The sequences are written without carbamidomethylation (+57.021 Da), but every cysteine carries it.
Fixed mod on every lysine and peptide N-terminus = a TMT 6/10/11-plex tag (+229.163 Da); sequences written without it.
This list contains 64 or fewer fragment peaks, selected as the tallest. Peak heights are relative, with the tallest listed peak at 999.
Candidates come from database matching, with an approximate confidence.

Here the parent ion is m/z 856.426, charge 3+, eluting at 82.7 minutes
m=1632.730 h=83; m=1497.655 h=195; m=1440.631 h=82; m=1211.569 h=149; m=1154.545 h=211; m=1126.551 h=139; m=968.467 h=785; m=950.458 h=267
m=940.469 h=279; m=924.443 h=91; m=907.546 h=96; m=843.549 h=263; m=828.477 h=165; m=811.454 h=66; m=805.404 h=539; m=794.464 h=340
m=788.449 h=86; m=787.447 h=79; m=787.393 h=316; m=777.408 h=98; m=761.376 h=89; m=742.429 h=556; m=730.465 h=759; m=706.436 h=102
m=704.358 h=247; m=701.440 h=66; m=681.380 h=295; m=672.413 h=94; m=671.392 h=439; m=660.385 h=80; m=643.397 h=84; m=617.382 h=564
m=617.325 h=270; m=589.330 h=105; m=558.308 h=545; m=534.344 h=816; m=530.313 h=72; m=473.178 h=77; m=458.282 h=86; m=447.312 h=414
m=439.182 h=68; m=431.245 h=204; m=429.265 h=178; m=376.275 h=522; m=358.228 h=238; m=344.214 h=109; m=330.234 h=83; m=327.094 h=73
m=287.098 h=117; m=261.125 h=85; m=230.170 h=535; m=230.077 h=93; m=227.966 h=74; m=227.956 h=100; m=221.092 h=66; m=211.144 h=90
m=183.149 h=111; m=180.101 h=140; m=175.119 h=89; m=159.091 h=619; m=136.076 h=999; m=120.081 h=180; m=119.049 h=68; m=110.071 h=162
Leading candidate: NSWSTYWGNDGYILM(ox)SAK, firm
Modified residues: oxidation on M15
Chemical formula: C111[13C]8H173N25[15N]2O34S
Calculated monoisotopic mass: 2566.2568 Da
Cleavages seen: 16 of 17
Source protein: 26-29kD-proteinase (CtsK1, Q9V3U6)
Location: 517-534
Taxon: Drosophila melanogaster
Fragment annotation: 136.076 is Y immonium; 534.344 is y3; 968.467 is b6; 730.465 is y5-64; 159.091 is W immonium; 617.382 is y4-64; 805.404 is b5; 230.170 is intact tag; 376.275 is y1; 447.312 is y2; 794.464 is y5; 787.393 is b5-18; 681.380 is y4; 940.469 is a6; 617.325 is b3; 950.458 is b6-18; 843.549 is y6-64; 704.358 is b4; 1154.545 is b7; 431.245 is b2; 1497.655 is b11; 1211.569 is b8; 1126.551 is a7; 287.098 is internal GND; 344.214 is b1; 589.330 is a3; 777.408 is a5; 907.546 is y6; 230.077 is internal ND; 261.125 is internal LM(ox); 1440.631 is b10; 473.178 is internal WGND; 221.092 is internal GY

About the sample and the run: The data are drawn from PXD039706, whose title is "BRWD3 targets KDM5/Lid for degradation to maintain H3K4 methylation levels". The sample was taken from Drosophila melanogaster. The sample: material: embryos; time: 18-24 h after egg laying; extract: anti-HA immunoprecipitation; mixed conditions: BRWD3-HA IP and Oregon-R control IP, 3 replicates each. enzyme=trypsin. Measured on Orbitrap Fusion (HCD).